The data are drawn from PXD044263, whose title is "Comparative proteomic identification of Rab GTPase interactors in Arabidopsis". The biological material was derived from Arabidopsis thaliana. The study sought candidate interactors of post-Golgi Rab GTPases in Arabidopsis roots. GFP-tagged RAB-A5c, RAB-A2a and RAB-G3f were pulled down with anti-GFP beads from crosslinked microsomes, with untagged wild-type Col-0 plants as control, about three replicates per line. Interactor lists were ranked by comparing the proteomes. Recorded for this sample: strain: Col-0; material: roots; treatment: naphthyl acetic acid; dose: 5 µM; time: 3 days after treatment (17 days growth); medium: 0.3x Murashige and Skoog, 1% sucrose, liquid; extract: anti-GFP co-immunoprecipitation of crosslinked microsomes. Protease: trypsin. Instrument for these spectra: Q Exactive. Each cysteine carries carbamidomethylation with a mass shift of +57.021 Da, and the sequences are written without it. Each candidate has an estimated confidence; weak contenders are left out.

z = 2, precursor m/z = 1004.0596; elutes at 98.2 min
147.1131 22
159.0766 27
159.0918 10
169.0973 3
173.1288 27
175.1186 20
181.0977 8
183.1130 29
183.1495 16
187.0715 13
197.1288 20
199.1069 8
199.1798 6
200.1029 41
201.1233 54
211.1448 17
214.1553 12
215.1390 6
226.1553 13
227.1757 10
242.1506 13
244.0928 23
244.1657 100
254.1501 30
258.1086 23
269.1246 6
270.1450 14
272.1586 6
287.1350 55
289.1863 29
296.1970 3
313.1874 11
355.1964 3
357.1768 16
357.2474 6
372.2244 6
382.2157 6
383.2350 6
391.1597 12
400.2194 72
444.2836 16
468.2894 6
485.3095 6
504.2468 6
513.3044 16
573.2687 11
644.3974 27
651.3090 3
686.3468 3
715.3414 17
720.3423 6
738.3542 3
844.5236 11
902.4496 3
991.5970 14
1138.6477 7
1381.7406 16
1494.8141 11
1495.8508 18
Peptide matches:
  ISAQILDQFFSISLSLPK, 0.99
Chemical formula: C94H151N21O27; Theoretical neutral mass: 2006.1088 Da; Explained intensity: 77%; Backbone bonds with an ion: 13 of 17; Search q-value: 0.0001; Order taken from the database: I1-S2, D7-Q8, S11-I12, S13-L14
Annotation: 147.1131 y1, 159.0766 int(SA), 173.1288 a2, 183.1130 b2-18, 183.1495 int(LP-28), 199.1798 int(IL-28), 200.1029 int(AQ), 201.1233 b2, 211.1448 int(LP), 214.1553 int(QI-28), 226.1553 y2-18, 227.1757 int(IL), 242.1506 int(QI), 244.0928 int(DQ), 244.1657 y2, 254.1501 b3-18, 269.1246 int(SAQ-18), 272.1586 b3, 287.1350 int(SAQ), 313.1874 int(AQI), 357.1768 int(LDQ), 357.2474 y3, 372.2244 a4, 382.2157 b4-18, 391.1597 int(DQF), 400.2194 b4, 444.2836 y4, 485.3095 a5, 504.2468 int(LDQF), 513.3044 b5, 644.3974 y6, 844.5236 y8, 991.5970 y9, 1138.6477 y10, 1381.7406 y12, 1494.8141 y13